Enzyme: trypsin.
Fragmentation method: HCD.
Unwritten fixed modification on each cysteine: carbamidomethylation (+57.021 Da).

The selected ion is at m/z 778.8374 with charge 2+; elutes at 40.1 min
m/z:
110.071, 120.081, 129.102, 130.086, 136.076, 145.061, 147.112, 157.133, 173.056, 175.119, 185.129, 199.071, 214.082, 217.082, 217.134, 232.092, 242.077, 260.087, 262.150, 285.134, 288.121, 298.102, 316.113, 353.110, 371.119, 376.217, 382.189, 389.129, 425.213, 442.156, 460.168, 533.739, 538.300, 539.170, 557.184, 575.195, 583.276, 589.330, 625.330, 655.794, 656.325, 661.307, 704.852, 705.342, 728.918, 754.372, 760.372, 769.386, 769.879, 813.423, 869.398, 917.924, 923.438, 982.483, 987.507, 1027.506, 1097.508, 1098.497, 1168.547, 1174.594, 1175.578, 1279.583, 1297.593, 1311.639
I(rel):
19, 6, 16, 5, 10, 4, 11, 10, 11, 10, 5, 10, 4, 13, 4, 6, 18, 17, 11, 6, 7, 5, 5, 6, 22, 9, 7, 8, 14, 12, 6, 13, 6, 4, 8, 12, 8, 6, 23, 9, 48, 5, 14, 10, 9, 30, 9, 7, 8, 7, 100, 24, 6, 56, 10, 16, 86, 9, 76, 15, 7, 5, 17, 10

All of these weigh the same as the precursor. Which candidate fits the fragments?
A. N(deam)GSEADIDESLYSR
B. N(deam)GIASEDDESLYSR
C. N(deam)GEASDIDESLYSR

N(deam)GSEADIDESLYSR, candidate A. The matched b and y ions number 16 for A, 8 for B and 12 for C.

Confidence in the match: 99%
Peak assignments: immonium Y = 136.076 | a2 = 145.061 | b2 = 173.056 | y1 = 175.119 | internal SE-H2O = 199.071 | internal SE = 217.082 | a3 = 232.092 | b3-H2O = 242.077 | b3 = 260.087 | y2 = 262.150 | internal SEA = 288.121 | internal EAD-H2O = 298.102 | internal EAD = 316.113 | b4-H2O = 371.119 | b4 = 389.129 | y3 = 425.213 | b5-H2O = 442.156 | b5 = 460.168 | y4 = 538.300 | b6-H2O = 557.184 | b6 = 575.195 | y5 = 625.330 | y6 = 754.372 | y7 = 869.398 | y8 = 982.483 | y9 = 1097.508 | y10 = 1168.547 | y11-H2O = 1279.583 | y11 = 1297.593